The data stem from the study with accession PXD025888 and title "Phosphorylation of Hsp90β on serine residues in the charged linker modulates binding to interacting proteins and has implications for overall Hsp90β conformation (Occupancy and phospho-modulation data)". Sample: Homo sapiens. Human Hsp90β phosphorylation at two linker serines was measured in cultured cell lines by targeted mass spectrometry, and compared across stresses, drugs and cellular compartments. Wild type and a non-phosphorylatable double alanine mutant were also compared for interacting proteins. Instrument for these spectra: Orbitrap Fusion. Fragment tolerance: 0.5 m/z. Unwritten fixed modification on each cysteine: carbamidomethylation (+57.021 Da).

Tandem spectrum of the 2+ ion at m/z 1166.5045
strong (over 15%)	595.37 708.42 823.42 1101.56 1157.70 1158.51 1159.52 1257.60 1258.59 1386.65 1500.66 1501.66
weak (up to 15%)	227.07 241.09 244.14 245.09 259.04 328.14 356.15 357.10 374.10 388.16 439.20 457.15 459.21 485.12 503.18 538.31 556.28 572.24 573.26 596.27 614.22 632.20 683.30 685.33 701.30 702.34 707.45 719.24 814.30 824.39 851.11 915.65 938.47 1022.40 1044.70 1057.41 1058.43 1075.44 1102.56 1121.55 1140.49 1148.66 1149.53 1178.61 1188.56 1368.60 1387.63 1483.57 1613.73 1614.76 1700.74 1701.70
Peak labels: y4 538.31; y5 595.37; y6 708.42; y7 823.42; y8 938.47; y9 1101.56; y10 1158.51; y11 1257.60; y12 1386.65; y13 1500.66; y14 1613.73; y15 1700.74; y15^2 851.11; y16^2 915.65; y18^2 1044.70; b2 245.09; b3 374.10; b4 503.18; b5 632.20; b6 719.24; b9 1075.44; y10-H2O 1140.49; y12-H2O 1368.60; y13-NH3 1483.57; b2-H2O 227.07; b3-H2O 356.15; b4-H2O 485.12; b5-H2O 614.22; b6-H2O 701.30; b7-H2O 814.30; b9-H2O 1057.41; parent-H2O^2 1157.70; y5 13C 596.27; b6-H2O 13C 702.34; y7 13C 824.39; y9 13C 1102.56; y10 13C 1159.52; y11 13C 1258.59; y12 13C 1387.63; y13 13C 1501.66; y14 13C 1614.76; y15 13C 1701.70
Leading candidate: EDEEESLNEVGYDDIGGCR[+10.0083]K[+8.0142] (near certain)
Chemical formula: C81[13C]12H144N20[15N]6O41S; Precursor error: +0.7 ppm; Share of listed intensity explained: 81%; Source protein: Transitional endoplasmic reticulum ATPase (VCP, P55072); Residues: 192-211; Species: Homo sapiens; Observed mass: 2330.994 Da; Residues whose order the peaks leave open: E1-D2, G17-K20